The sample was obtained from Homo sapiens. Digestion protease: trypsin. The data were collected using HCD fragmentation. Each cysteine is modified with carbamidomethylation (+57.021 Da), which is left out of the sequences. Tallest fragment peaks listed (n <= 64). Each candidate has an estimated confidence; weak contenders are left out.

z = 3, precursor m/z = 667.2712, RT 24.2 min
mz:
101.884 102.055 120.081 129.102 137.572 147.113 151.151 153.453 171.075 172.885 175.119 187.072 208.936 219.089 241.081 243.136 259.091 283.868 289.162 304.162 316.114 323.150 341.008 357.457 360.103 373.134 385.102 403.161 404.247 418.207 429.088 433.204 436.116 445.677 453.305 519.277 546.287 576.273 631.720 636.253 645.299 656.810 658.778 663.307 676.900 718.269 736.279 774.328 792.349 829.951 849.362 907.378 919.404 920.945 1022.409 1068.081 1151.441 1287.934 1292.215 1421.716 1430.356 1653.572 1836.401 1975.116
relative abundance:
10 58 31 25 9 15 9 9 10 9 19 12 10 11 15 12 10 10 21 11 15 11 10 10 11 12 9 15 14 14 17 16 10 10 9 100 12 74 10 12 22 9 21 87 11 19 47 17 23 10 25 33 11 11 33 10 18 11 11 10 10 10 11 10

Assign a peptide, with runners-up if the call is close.
FSGEEGEIEDDESGTENR
Confidence in the match: 99%
Alternatives: none found

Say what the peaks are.
175.119 y1+; 289.162 y2+; 418.207 y3+; 576.273 y5+; 663.307 y6+; 792.349 y7+; 907.378 y8+; 1022.409 y9+; 1151.441 y10+; 736.279 b7+; 849.362 b8+; 645.299 y6-H2O+; 323.150 y6-H2O++; 445.677 y8-NH3++; 403.161 b4-H2O+; 718.269 b7-H2O+; 187.072 internal-GE; 241.081 internal-EE-H2O; 243.136 internal-EI; 259.091 internal-EE; 316.114 internal-GEE; 360.103 internal-EDD; 373.134 internal-GEEG; 102.055 imm E; 120.081 imm F

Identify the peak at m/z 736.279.
m/z 736.279 is b7+: the first 7 residues (FSGEEGE), charge 1+.